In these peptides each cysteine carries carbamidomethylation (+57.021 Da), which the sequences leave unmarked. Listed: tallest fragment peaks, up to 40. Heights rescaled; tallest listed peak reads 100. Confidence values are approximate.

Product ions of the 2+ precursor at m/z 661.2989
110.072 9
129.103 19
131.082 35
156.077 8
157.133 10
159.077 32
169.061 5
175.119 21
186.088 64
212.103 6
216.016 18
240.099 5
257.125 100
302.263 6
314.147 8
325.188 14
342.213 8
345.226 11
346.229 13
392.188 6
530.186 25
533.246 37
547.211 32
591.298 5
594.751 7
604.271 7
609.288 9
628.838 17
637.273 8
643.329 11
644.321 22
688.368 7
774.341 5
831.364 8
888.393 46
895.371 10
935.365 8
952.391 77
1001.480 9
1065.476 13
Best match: ANAIGGSNSNNM(ox)R
Estimated confidence: firm, 99%
PTMs: oxidation on M12; Mass error: -0.6 ppm; Bond coverage: 6 of 12; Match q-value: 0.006; Protein match: Proteasome subunit alpha type (Esi_0003_0161, D7FW08); Residues: 160-172; Observed mass: 1320.583 Da; Order taken from the database: A1-N2, G6-N8, S9-M12
Marked peaks:
175.119  y1
637.273  y5
895.371  y8
952.391  y9
1065.476  y10
533.246  y10++
186.088  b2
257.125  b3
888.393  y9-CH4SO
935.365  y9-NH3
1001.480  y10-CH4SO
169.061  b2-NH3
240.099  b3-NH3

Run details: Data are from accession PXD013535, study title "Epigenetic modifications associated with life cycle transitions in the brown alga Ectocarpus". The analysed material came from Ectocarpus siliculosus. Experimental condition: strain: Ec32; material: histones from isolated nuclei; extract: acid-extracted histones, SDS-PAGE gel band, protease digest. Proteolysis: trypsin. Fragmentation was carried out by HCD, with Q Exactive HF-X as the instrument.